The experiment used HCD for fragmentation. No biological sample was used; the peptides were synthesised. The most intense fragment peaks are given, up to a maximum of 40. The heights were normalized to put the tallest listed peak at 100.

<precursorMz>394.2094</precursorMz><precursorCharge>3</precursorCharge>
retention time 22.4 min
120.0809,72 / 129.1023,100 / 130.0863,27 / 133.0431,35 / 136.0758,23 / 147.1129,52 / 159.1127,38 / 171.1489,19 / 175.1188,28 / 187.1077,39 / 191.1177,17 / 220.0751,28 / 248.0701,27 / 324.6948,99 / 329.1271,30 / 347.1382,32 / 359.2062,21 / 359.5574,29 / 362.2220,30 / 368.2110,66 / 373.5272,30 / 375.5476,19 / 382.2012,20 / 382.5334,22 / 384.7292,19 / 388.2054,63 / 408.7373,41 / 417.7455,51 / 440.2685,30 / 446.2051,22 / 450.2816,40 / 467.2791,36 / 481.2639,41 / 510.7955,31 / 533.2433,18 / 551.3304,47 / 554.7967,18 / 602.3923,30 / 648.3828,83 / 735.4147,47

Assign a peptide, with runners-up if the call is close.
C(cam)SVVSPTFRK, very high

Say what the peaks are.
immonium F at 120.0809, y1-H2O at 129.1023, y1-NH3 at 130.0863, a1 at 133.0431, y1 at 147.1129, internal SV-CO at 159.1127, internal SV at 187.1077, a2 at 220.0751, b2 at 248.0701, y5²⁺ at 324.6948, b3-H2O at 329.1271, b3 at 347.1382, y6-H2O²⁺ at 359.2062, y6²⁺ at 368.2110, prec-H2O³⁺ at 388.2054, y7-H2O²⁺ at 408.7373, y7²⁺ at 417.7455, b4 at 446.2051, y3 at 450.2816, y8²⁺ at 467.2791, y9²⁺ at 510.7955, b5 at 533.2433, y4 at 551.3304, y5 at 648.3828, y6 at 735.4147

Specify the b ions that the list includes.
b2, b3, b4 and b5.

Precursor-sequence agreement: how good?
Compared with the calculated m/z (394.2096), the error amounts to -0.6 ppm.

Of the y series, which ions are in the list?
y1, y3, y4, y5, y6, y7, y8 and y9.